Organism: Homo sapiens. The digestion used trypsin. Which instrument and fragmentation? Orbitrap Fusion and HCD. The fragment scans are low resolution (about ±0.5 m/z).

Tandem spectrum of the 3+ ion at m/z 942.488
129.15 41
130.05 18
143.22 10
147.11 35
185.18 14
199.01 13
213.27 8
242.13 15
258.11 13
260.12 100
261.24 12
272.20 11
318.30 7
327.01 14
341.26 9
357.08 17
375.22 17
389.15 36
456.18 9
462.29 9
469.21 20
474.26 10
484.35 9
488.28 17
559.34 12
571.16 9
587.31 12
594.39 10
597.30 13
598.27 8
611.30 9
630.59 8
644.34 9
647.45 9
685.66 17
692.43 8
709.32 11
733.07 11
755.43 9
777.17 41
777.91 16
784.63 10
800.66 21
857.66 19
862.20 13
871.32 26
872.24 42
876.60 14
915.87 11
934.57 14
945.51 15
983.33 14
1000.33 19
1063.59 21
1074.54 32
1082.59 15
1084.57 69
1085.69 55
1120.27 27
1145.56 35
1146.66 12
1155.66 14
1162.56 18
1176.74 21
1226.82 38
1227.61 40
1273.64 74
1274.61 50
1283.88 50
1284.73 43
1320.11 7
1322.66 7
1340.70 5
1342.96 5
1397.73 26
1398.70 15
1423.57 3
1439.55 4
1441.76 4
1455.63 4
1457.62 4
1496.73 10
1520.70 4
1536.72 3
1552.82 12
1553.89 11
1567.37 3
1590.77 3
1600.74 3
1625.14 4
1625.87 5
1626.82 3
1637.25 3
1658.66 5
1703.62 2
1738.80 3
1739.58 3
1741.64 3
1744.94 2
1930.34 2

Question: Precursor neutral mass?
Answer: Neutral mass = 3 × (m/z − 1.00728) = 2824.442 Da.

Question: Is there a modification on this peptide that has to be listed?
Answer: Nope.

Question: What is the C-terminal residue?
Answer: Lysine [K].

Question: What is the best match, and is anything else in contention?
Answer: {"STATEVAREEAKPGGDAAPSEALLVDIK": "99%"}

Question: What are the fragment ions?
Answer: 147.11 [y1 +K] | 375.22 [y3 +DI] | 474.26 [y4 +V] | 587.31 [y5 +L] | 1084.57 [y10] | 1155.66 [y11 +A] | 1226.82 [y12 +A] | 1455.63 [y15 +GGD] | 1552.82 [y16 +P] | 777.17 [y16^2] | 876.60 [y18^2 +AK] | 945.51 [b9] | 1074.54 [b10 +E] | 1145.56 [b11 +A] | 1273.64 [b12 +K] | 800.66 [b16^2] | 871.32 [b18^2 +AA] | 1063.59 [b22^2] | 1120.27 [b23^2 +L] | 1176.74 [b24^2 +L] | 129.15 [y1-H2O] | 242.13 [b3-H2O or y2-H2O] | 260.12 [b3 or y2] | 685.66 [b21^3 or b13^2] | 1283.88 [y25^2 or b26^2] | 1085.69 [y10 13C] | 1146.66 [b11 13C] | 1274.61 [b12 13C] | 1553.89 [y16 13C]

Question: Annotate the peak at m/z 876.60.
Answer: Identity of m/z 876.60: y18^2 - the last 18 residues (AKPGGDAAPSEALLVDIK), charge 2+.

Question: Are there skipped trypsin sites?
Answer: 1, C-terminal to R8.

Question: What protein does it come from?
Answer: G2 and S phase-expressed protein 1 (GTSE1, Q9NYZ3), residues 622 to 649.